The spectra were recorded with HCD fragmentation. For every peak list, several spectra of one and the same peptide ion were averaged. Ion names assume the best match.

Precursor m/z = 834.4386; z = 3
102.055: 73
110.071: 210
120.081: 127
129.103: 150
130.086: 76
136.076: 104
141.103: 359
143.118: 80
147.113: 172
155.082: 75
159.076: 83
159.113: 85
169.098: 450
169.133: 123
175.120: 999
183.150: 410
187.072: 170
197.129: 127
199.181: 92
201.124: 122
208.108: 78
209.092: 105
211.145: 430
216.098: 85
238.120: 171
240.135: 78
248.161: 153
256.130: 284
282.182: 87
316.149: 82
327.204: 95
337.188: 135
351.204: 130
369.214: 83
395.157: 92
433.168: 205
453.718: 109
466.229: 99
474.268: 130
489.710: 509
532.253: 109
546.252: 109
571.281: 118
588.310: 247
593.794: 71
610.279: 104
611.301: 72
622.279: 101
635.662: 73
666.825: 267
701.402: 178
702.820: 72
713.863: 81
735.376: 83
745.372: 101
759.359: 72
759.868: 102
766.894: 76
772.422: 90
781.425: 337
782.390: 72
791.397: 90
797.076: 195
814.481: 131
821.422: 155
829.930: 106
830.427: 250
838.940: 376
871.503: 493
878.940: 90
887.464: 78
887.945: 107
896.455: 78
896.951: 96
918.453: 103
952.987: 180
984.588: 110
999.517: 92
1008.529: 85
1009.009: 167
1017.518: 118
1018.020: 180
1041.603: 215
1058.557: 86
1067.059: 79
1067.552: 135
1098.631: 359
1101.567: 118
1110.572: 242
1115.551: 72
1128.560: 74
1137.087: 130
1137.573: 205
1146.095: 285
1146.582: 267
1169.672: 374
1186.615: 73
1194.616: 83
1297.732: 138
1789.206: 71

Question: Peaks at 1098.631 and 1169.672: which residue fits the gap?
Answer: Difference 71.041, in line with alanine (A) (residue mass 71.037).

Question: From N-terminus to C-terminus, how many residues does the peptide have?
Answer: Number of residues: 24.

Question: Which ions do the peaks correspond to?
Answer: imm E = 102.055, PA-CO internal = 141.103, AS internal = 159.076, PA internal = 169.098, y1 = 175.120, a2 = 183.150, b2 = 211.145, PAS-H2O internal = 238.120, PAS internal = 256.130, b3 = 282.182, SVE internal = 316.149, y6^2+ = 351.204, b4 = 369.214, y4 = 474.268, y5-NH3 = 571.281, y5 = 588.310, y6 = 701.402, y7 = 814.481, y16-H2O^2+ = 829.930, y16-NH3^2+ = 830.427, y16^2+ = 838.940, y8 = 871.503, y17-H2O^2+ = 887.464, y17-NH3^2+ = 887.945, y17^2+ = 896.455, y17^2+ M+1 = 896.951, y18^2+ = 952.987, y9 = 984.588, y19-H2O^2+ = 1008.529, y19-NH3^2+ = 1009.009, y19^2+ = 1017.518, y19^2+ M+1 = 1018.020, y10 = 1041.603, y20-NH3^2+ = 1058.557, y20^2+ = 1067.059, y20^2+ M+1 = 1067.552, y11 = 1098.631, y21-H2O^2+ = 1101.567, y21^2+ = 1110.572, y22-H2O^2+ = 1137.087, y22-NH3^2+ = 1137.573, y22^2+ = 1146.095, y22^2+ M+1 = 1146.582, y12 = 1169.672, y23^2+ = 1194.616, y13 = 1297.732

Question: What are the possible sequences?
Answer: LPASVELDDLLQAGGIGLLNAVER plus a potassium ion in place of a proton (+37.956 Da), site not determined (high, 99%)

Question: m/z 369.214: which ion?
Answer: Peak m/z 369.214 -> b4: the first 4 residues (LPAS), charge 1+.